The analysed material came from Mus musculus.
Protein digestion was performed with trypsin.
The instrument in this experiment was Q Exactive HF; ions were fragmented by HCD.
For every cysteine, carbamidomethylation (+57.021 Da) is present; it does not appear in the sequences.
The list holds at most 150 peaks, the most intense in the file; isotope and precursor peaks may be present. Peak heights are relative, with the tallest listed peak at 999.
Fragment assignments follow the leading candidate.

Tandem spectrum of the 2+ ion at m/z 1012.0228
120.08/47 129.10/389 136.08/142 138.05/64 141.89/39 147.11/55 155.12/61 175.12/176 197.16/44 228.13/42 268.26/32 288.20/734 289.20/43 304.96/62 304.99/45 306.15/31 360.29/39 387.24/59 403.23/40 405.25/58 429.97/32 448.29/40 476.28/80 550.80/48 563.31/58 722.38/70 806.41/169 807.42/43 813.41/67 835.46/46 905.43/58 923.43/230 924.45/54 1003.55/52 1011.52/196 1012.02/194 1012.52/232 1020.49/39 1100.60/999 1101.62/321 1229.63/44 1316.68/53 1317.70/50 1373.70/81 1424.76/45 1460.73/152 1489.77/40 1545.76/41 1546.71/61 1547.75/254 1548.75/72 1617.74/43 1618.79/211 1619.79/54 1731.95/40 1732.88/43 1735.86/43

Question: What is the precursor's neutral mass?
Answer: 2022.031 Da, obtained as 2 × (m/z − 1.00728).

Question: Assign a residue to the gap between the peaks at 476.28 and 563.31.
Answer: Measured gap 87.03 versus residue mass 87.03: a match to serine (S).

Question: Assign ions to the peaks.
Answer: y1 (175.12), y2 (288.20), y3 (403.23), y6 (722.38), y7 (835.46), y9 (1003.55), y10 (1100.60), y10²⁺ (550.80), y11 (1229.63), y12 (1316.68), y13 (1373.70), y14 (1460.73), y15 (1547.75), y16 (1618.79), b3 (405.25), b4 (476.28), b5 (563.31), b9 (923.43), b10 (1020.49), b17 (1735.86), b3-H2O (387.24), b9-H2O (905.43), a4 (448.29), p²⁺ (1012.02), immonium Y (136.08), y2 13C (289.20), p²⁺ 13C (1012.52), y15 13C (1548.75), y16 13C (1619.79)

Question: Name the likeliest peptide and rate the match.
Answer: KYIASSGSEPPALGYVDIR
Probability correct: 99%

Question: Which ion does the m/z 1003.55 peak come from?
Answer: Peak at m/z 1003.55, assigned y9: the last 9 residues (PALGYVDIR), charge 1+.

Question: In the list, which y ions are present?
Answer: y1, y2, y3, y6, y7, y9, y10, y11, y12, y13, y14, y15 and y16.

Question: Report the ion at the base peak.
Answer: Peak m/z 1100.60 -> y10: the last 10 residues (PPALGYVDIR), charge 1+.